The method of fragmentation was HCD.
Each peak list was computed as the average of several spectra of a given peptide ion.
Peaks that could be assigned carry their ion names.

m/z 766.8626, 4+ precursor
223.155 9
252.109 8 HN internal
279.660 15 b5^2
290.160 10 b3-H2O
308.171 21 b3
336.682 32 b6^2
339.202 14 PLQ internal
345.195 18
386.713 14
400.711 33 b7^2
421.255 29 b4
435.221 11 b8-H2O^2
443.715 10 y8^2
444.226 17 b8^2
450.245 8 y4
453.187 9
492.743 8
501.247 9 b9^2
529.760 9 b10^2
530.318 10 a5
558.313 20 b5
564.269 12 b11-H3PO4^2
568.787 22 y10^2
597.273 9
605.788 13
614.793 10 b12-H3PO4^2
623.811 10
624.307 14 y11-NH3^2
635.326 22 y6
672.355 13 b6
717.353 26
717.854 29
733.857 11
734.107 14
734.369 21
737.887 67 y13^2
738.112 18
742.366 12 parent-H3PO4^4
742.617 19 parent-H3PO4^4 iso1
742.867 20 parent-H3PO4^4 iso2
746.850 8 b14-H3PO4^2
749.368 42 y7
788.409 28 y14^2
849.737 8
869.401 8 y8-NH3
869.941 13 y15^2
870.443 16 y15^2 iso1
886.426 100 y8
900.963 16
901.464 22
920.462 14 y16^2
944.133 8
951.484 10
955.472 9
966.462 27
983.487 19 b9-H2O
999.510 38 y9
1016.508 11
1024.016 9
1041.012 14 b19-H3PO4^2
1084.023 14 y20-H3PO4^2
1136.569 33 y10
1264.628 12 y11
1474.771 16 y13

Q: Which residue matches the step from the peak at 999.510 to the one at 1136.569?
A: That is a gap of 137.059, so it matches histidine (H) (residue mass 137.059).

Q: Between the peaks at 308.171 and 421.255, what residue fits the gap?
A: The gap equals 113.084 and corresponds to leucine or isoleucine (L/I), which has a residue mass of 113.084.

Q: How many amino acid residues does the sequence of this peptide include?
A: Length: 27 residues.

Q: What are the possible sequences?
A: HAVIHNQSNGS(+79.97)TYTPLQHIHNGQGAFR
Assignment confidence: fairly high
Could also be: HAVIHNQSNGST(+79.97)YTPLQHIHNGQGAFR - very low